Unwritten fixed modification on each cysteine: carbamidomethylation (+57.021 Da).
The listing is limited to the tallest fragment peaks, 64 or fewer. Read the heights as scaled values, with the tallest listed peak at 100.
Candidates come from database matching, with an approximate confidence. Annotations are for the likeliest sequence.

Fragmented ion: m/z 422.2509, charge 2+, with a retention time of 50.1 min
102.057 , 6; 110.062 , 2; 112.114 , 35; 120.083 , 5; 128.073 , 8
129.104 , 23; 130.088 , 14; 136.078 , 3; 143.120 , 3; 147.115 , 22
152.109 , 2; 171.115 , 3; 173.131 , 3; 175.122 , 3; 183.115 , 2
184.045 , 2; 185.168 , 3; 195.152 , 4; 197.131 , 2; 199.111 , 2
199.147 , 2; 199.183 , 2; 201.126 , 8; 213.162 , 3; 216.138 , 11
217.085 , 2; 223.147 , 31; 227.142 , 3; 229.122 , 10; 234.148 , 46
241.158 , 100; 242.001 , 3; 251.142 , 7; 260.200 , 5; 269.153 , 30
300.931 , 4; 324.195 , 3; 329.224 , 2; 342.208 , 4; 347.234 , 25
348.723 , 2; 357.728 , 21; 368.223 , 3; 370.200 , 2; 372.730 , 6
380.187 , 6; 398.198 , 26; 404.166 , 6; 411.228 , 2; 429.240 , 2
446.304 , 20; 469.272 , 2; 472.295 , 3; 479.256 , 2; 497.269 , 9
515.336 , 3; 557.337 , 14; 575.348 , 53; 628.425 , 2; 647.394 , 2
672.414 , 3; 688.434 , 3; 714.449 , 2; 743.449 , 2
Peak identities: 147.115 (y1 +K), 234.148 (y2 +S), 347.234 (y3 +L), 446.304 (y4 +V), 575.348 (y5 +E), 688.434 (y6 +L), 269.153 (b2 +(+26)-EL), 398.198 (b3 +E), 497.269 (b4 +V), 129.104 (y1-H2O), 130.088 (y1-NH3), 216.138 (y2-H2O), 329.224 (y3-H2O), 557.337 (y5-H2O), 251.142 (b2-H2O), 380.187 (b3-H2O), 479.256 (b4-H2O), 128.073 (a1), 241.158 (a2), 370.200 (a3), 469.272 (a4), 173.131 (LS-CO internal), 183.115 (LS-H2O internal), 185.168 (VL-CO internal), 201.126 (LS internal), 213.162 (VL internal), 229.122 (EV internal), 324.195 (LEV-H2O internal), 342.208 (LEV internal), 429.240 (EVLS internal), 102.057 (imm(E))
Hits:
- (+26)-ELEVLSK (80%)
Neutral mass: 842.487 Da

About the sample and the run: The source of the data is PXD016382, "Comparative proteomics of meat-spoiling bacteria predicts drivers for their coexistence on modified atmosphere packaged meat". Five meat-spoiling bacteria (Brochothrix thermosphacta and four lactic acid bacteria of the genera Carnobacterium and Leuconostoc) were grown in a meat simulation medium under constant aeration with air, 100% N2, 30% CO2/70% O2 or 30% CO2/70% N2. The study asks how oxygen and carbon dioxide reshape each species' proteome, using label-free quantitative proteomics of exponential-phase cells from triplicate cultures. Recorded for this sample: material: bacterial cells; medium: meat simulation medium; time: exponential growth phase. Digested with trypsin. The instrument was Q Exactive HF-X, and the fragmentation method was HCD.